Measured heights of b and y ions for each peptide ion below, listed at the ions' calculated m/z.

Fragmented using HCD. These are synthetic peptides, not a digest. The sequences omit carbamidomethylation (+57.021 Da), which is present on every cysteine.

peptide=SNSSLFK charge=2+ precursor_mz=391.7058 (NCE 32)
147.113	86	y1
202.082	37	b2
289.114	6	b3
294.181	100	y2
407.265	27	y3
494.297	13	y4
581.329	52	y5
695.372	11	y6

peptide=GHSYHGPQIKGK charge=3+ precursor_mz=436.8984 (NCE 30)
147.113	16	y1
195.088	100	b2
204.134	46	y2
282.120	18	b3
291.625	37	b5++
320.135	27	b6++
332.229	18	y3
335.716	28	y6++
364.227	42	y7++
432.691	22	b8++
432.756	43	y8++
445.183	19	b4
445.313	22	y4
557.804	49	y10++
573.372	6	y5
582.242	14	b5
639.263	8	b6
670.425	32	y6
727.446	33	y7
977.459	6	b9

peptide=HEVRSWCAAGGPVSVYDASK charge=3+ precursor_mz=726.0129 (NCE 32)
147.113	33	y1
234.145	38	y2
267.109	33	b2
305.182	38	y3
398.198	13	b6++
420.209	35	y4
478.214	62	b7++
483.251	27	y9++
513.732	87	b8++
540.272	7	y11++
549.251	62	b9++
577.762	25	b10++
583.272	44	y5
606.272	100	b11++
654.799	13	b12++
682.341	18	y6
704.333	42	b13++
747.849	20	b14++
769.373	80	y7
795.390	13	b6
797.383	9	b15++
868.441	18	y8
936.428	13	b17++
955.465	35	y18++
965.494	40	y9
1019.986	35	y19++
1022.515	31	y10
1026.457	15	b8
1079.537	45	y11
1097.495	24	b9
1150.574	18	y12
1154.516	16	b10
1211.537	44	b11
1221.611	13	y13

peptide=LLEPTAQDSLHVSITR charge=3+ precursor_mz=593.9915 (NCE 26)
175.119	1	y1
227.175	38	b2
276.167	2	y2
356.218	10	b3
356.709	1	y6++
456.767	2	y8++
476.283	7	y4
514.280	8	y9++
575.351	4	y5
578.309	9	y10++
613.828	12	y11++
664.352	11	y12++
712.410	5	y6
712.878	100	y13++
777.400	18	y14++
833.942	3	y15++
912.526	2	y8
1027.553	2	y9
1155.612	2	y10

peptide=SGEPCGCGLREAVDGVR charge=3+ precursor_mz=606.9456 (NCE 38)
145.061	31	b2
175.119	39	y1
274.103	8	b3
331.209	97	y3
446.236	7	y4
451.246	4	y8++
507.788	2	y9++
536.299	11	y10++
545.304	6	y5
616.341	17	y6
644.825	62	y12++
724.840	100	y13++
745.384	11	y7
773.367	96	y14++
837.888	2	y15++
866.399	3	y16++

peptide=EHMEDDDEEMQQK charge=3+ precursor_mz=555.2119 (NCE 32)
147.113	24	y1
267.109	51	b2
267.639	8	y4++
275.171	31	y2
321.613	1	b5++
379.127	3	b6++
398.149	40	b3
403.230	26	y3
436.640	4	b7++
527.192	24	b4
534.270	100	y4
642.219	24	b5
663.313	84	y5
757.246	33	b6
759.261	1	b12++
792.356	23	y6
872.273	65	b7
907.383	5	y7
1001.315	32	b8
1130.358	19	b9
1261.398	1	b10

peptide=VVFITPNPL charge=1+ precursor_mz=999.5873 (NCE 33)
199.144	15	b2
229.155	100	y2
343.198	12	y3
346.213	32	b3
440.250	42	y4
459.297	7	b4
541.298	17	y5
560.344	11	b5
657.397	2	b6

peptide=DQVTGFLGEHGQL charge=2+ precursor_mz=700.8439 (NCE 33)
132.102	2	y1
244.093	100	b2
343.161	13	b3
444.209	4	b4
454.241	18	y4
583.283	2	y5
640.305	14	y6
753.389	9	y7
900.457	4	y8
957.479	12	y9
1058.526	20	y10
1157.595	7	y11